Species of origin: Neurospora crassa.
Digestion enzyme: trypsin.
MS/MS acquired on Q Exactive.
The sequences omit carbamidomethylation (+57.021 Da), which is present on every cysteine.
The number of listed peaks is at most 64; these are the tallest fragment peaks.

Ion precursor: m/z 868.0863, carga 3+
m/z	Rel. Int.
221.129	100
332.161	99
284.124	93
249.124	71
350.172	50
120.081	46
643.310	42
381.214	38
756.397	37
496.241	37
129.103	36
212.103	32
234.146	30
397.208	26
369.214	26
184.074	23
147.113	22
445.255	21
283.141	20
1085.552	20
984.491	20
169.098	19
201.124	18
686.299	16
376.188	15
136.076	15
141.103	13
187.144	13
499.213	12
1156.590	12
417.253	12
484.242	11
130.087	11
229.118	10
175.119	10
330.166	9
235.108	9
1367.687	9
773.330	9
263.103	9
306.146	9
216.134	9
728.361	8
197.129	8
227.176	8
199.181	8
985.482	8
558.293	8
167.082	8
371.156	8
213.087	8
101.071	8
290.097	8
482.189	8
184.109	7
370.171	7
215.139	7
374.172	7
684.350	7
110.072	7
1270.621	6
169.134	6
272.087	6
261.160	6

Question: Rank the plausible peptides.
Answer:
#1 TFTLPADISSDSPNATDILFDFSK [firm]

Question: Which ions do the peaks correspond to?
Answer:
120.081	imm F
129.103	y1-H2O
130.087	y1-NH3
141.103	int PA-CO
147.113	y1
169.098	int PA
184.109	int PN-CO
187.144	int TL-CO
197.129	int TL-H2O
199.181	int IL-CO
201.124	int IS
212.103	int PN
215.139	int TL
216.134	y2-H2O
221.129	a2
227.176	int IL
229.118	int DI
234.146	y2
235.108	int FS
249.124	b2
261.160	int LF
263.103	int FD
272.087	int SSD-H2O
283.141	int PNA
284.124	int PAD
290.097	int SSD
330.166	int TDI
332.161	b3-H2O
350.172	b3
370.171	int SPNA
376.188	int LFD
381.214	y3
397.208	int LPAD
484.242	y8-NH3²⁺
496.241	y4
499.213	int PNATD
643.310	y5
684.350	y12²⁺
728.361	b7-H2O
756.397	y6
1085.552	y9
1156.590	y10
1367.687	y12

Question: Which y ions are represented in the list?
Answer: y1, y2, y3, y4, y5, y6, y9, y10 and y12.

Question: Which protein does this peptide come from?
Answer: Glucose-6-phosphate isomerase (pgi-1, Q7S986), residues 43 to 66.

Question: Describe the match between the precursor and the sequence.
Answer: Against the calculated m/z of 868.0902, the error is -4.4 ppm.